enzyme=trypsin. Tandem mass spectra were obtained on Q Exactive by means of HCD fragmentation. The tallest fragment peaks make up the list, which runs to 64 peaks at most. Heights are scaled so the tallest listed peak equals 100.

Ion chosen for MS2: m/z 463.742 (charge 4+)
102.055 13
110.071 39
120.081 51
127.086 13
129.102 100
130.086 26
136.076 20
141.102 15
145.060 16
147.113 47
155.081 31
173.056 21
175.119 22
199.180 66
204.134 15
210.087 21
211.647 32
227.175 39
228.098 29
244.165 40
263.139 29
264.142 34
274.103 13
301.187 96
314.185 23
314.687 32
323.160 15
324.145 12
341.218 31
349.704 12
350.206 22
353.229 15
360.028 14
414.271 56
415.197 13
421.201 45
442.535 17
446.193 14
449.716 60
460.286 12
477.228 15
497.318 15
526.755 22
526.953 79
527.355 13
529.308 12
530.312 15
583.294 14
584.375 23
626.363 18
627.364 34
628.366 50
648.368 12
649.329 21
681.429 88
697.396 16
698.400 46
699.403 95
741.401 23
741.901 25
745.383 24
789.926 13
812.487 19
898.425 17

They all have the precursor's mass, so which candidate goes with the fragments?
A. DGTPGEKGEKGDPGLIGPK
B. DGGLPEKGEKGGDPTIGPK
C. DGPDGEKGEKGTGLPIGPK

A, sequence DGTPGEKGEKGDPGLIGPK. Count of matched b and y ions: 15 for A, 5 for B and 7 for C.

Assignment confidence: almost certain
Peak identities:
147.11 y1
244.17 y2
301.19 y3
414.27 y4
527.36 y5
584.38 y6
681.43 y7
341.22 y7^2
648.37 y13^2
741.40 y15^2
789.93 y16^2
526.95 y16^3
173.06 b2
274.10 b3
442.54 b14^3
129.10 y1-H2O
130.09 y1-NH3
145.06 a2
102.06 Imm-E
741.90 y15^2 isotope